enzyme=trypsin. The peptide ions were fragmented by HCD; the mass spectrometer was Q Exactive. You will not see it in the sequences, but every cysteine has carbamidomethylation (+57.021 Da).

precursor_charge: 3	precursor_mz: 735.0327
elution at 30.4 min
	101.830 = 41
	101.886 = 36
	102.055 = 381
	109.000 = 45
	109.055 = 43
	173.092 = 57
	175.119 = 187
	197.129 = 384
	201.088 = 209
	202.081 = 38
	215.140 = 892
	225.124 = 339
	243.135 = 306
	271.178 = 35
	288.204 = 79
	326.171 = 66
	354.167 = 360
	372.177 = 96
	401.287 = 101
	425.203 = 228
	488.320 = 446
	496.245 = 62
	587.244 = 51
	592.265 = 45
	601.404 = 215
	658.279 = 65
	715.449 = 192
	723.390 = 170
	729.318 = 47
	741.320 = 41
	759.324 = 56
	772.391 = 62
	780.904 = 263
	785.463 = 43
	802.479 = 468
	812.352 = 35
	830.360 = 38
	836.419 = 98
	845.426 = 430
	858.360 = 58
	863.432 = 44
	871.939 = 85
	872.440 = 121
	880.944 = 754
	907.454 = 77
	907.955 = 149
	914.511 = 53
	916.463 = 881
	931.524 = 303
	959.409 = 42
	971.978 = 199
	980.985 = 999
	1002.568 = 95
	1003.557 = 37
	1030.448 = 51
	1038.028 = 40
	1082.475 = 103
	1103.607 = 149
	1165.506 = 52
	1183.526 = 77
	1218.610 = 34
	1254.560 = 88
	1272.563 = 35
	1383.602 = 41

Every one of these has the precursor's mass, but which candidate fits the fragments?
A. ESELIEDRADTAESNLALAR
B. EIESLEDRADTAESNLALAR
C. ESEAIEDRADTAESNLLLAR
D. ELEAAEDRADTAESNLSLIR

Option: D; peptide: ELEAAEDRADTAESNLSLIR.

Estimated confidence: secure, 99%
Fragment assignments: 102.055 [a(1)], 173.092 [internal TA], 175.119 [y(1)], 201.088 [internal EA], 202.081 [internal SN], 215.140 [a(2)], 225.124 [b(2)-H2O], 243.135 [b(2)], 271.178 [y(2)-NH3], 288.204 [y(2)], 354.167 [b(3)-H2O], 372.177 [b(3)], 401.287 [y(3)], 425.203 [b(4)-H2O], 488.320 [y(4)], 496.245 [b(5)-H2O], 592.265 [b(11)-H2O++], 601.404 [y(5)], 715.449 [y(6)], 723.390 [y(13)++], 772.391 [y(14)-NH3++], 780.904 [y(14)++], 802.479 [y(7)], 836.419 [y(15)-H2O++], 845.426 [y(15)++], 871.939 [y(16)-H2O++], 872.440 [y(16)-H2O++ 13C], 880.944 [y(16)++], 907.454 [y(17)-H2O++], 907.955 [y(17)-NH3++], 916.463 [y(17)++], 931.524 [y(8)], 971.978 [y(18)-H2O++], 980.985 [y(18)++], 1002.568 [y(9)], 1082.475 [b(10)-H2O], 1103.607 [y(10)], 1183.526 [b(11)-H2O], 1254.560 [b(12)-H2O], 1272.563 [b(12)], 1383.602 [b(13)-H2O]